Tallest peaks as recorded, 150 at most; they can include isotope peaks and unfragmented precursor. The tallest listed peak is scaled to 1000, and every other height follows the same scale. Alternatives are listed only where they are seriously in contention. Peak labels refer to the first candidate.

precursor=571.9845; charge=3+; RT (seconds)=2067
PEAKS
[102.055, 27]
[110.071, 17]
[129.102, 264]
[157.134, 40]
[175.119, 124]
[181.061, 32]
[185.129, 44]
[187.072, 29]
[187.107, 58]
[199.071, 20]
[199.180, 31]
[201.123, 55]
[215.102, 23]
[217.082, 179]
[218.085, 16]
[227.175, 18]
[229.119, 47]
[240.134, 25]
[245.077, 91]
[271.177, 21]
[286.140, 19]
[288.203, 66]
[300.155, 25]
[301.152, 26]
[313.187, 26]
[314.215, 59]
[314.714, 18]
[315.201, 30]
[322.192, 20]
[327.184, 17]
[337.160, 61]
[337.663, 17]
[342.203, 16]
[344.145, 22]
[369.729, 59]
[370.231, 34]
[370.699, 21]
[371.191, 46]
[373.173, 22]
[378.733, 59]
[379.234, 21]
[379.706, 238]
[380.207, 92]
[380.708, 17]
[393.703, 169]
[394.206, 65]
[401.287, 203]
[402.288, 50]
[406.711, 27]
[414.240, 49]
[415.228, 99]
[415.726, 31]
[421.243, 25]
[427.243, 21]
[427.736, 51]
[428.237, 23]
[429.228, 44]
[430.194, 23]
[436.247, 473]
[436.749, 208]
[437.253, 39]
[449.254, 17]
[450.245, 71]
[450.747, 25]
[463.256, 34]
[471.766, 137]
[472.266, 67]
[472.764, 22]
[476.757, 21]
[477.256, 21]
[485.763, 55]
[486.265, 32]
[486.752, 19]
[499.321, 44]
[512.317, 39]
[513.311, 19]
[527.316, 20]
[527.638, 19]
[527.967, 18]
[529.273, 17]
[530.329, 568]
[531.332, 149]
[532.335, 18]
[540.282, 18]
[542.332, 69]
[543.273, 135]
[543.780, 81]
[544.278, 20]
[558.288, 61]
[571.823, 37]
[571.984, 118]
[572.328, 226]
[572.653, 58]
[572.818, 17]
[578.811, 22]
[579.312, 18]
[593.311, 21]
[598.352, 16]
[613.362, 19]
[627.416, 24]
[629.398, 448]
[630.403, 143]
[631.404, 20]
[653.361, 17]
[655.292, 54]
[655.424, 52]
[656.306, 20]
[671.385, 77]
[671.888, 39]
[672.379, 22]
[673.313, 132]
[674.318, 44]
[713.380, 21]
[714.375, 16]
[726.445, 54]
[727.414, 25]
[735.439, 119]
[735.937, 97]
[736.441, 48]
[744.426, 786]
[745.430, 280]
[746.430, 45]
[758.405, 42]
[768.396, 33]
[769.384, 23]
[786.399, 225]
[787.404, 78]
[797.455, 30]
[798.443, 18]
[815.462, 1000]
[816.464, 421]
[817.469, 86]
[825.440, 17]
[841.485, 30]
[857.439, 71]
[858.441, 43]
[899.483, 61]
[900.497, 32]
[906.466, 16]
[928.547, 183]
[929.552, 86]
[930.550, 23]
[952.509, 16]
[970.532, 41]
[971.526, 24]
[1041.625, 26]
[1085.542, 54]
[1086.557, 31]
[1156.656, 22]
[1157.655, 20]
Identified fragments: Imm-E (102.055) | internal-LA-CO (157.134) | y1 (175.119) | internal-LA (185.129) | internal-AD (187.072) | internal-DV-CO (187.107) | internal-IL-CO (199.180) | internal-DI-CO (201.123) | internal-DV (215.102) | a2 (217.082) | a2 M+1 (218.085) | internal-IL (227.175) | internal-DI (229.119) | b2 (245.077) | y2-NH3 (271.177) | internal-ADV (286.140) | y2 (288.203) | internal-LAD (300.155) | internal-GKD (301.152) | y5++ (315.201) | b6++ (337.160) | b6++ M+1 (337.663) | internal-DIL (342.203) | internal-DVE (344.145) | b3 (373.173) | b7++ (393.703) | b7++ M+1 (394.206) | y3 (401.287) | y3 M+1 (402.288) | b4 (430.194) | b8++ (450.245) | b8++ M+1 (450.747) | b9-H2O++ (476.757) | b9-H2O++ M+1 (477.256) | b9++ (485.763) | b9++ M+1 (486.265) | y4-H2O (512.317) | y4 (530.329) | y4 M+1 (531.332) | y4 M+2 (532.335) | b5-H2O (540.282) | b10++ (543.273) | b10++ M+1 (543.780) | b10++ M+2 (544.278) | b5 (558.288) | p+++ (571.984) | y5 (629.398) | y5 M+1 (630.403) | y5 M+2 (631.404) | y12++ (671.385) | y12++ M+1 (671.888) | b6 (673.313) | b6 M+1 (674.318) | y13++ (735.439) | y13++ M+1 (735.937) | y13++ M+2 (736.441) | y6 (744.426) | y6 M+1 (745.430) | y6 M+2 (746.430) | a7 (758.405) | b7-H2O (768.396) | b7 (786.399) | b7 M+1 (787.404) | y7-H2O (797.455) | y7-NH3 (798.443) | y7 (815.462) | y7 M+1 (816.464) | y7 M+2 (817.469) | b8 (899.483) | y8 (928.547) | y8 M+1 (929.552) | y8 M+2 (930.550) | b9-H2O (952.509) | y9 (1041.625) | b10 (1085.542) | y10 (1156.656) | y10 M+1 (1157.655)
Proposed peptides:
* DEKGKDILADVELLR - very high
Precursor mass error: +0.5 ppm
Explained intensity: 67%
Bond coverage: 13 of 14
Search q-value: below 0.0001
Precursor neutral mass: 1712.932 Da

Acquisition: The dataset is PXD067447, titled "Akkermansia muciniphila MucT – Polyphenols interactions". The material is from Akkermansia muciniphila ATCC BAA-835. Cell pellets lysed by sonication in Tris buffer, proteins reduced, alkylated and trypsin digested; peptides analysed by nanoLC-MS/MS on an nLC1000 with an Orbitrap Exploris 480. The sample: strain: MucT (ATCC BAA-835); material: cells; medium: basal medium; treatment: vehicle control; time: 21 h. Digested with trypsin. Instrument: Orbitrap Exploris 480 (fragmentation by HCD).